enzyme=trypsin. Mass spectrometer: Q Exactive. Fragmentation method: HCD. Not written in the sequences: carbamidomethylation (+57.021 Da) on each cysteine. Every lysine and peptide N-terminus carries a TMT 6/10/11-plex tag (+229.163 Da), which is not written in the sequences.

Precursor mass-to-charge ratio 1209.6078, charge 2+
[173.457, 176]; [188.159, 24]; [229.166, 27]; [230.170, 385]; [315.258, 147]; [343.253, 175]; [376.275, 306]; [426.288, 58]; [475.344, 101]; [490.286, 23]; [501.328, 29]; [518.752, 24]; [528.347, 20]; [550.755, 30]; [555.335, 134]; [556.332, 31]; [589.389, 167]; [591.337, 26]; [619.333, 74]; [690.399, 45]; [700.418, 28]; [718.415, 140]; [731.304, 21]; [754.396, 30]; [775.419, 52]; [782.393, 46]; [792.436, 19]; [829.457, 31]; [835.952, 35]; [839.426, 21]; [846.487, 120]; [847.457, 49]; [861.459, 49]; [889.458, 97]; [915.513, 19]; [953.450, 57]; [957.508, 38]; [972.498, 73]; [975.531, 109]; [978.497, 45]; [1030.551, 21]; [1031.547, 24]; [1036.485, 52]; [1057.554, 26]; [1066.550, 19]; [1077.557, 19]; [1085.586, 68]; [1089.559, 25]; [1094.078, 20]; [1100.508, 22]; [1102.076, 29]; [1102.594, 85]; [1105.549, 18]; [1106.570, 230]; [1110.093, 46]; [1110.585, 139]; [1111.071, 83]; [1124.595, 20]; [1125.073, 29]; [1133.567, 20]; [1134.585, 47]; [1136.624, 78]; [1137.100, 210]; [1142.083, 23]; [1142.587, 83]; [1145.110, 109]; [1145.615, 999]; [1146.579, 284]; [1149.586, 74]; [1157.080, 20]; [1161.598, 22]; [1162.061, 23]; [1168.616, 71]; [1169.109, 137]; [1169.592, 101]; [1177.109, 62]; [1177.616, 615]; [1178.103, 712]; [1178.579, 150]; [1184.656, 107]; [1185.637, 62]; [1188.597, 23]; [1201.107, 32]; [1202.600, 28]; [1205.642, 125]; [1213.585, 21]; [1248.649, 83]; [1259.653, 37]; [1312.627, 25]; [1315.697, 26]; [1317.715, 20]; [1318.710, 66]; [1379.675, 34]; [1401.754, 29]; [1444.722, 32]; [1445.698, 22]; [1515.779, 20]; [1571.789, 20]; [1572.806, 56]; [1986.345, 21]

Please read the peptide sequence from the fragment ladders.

The neutral mass is 2417.201 Da for the 2+ precursor at m/z 1209.6078.

y ladder, read from the C-terminal end, beginning with water plus a proton (19.018):
y1 376.275: +357.257 = K(+229.16)
y2 475.344: +99.069 = V
y3 589.389: +114.045 = N
y5 846.487: +257.098 = tentatively A + W, or C(+57.02) + P, or E + Q, order unknown
y6 975.531: +129.044 = E
y7 1106.570: +131.039 = M
y8 1205.642: +99.072 = V
y9 1318.710: +113.068 = L/I
Last y -> MH+ (whole peptide): 1099.50 = an unresolved gap

b series, N-terminal residue first, counted from a proton (1.007):
b1 343.253: +342.246 = L/I with the terminal +229.16
b2 490.286: +147.033 = M(+15.99)
b3 619.333: +129.047 = E
b4 782.393: +163.060 = Y
b5 839.426: +57.033 = G
b6 953.450: +114.024 = N
b8 1213.585: +260.135 = tentatively F + L/I, or L/I + M(+15.99), or P + Y, order unknown

From b 953.450, y 1318.710 and the neutral mass: 147.06 = M(+15.99)

These steps get as far as LM(+15.99)EYGNM(+15.99)LVME[257.098 Da]NVK, leaving the gaps open. Any L could be I.

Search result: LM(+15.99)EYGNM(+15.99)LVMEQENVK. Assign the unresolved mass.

QE weighs 257.101, for the gap of 257.098.
Its calculated mass is 2417.205 Da, and the precursor gives 2417.201.

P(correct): 99%
Matched peaks:
y(1) 376.275
y(2) 475.344
y(3) 589.389
y(5) 846.487
y(6) 975.531
y(7) 1106.570
y(8) 1205.642
y(9) 1318.710
b(1) 343.253
b(2) 490.286
b(3) 619.333
b(4) 782.393
b(5) 839.426
b(6) 953.450
b(7) 1100.508
b(8) 1213.585
b(9) 1312.627
y(4)-18 700.418
y(5)-17 829.457
y(6)-18 957.508
y(7)-17 1089.559
y(8)-17 1188.597
y(10)-64 1401.754
b(2)-64 426.288
b(3)-64 555.335
b(5)-64 775.419
b(6)-64 889.458
b(8)-64 1149.586
b(9)-64 1248.649
a(1) 315.258
a(3) 591.337
a(4) 754.396
p-64(2+) 1177.616
p-17(2+) 1201.107
cleaved tag 230.170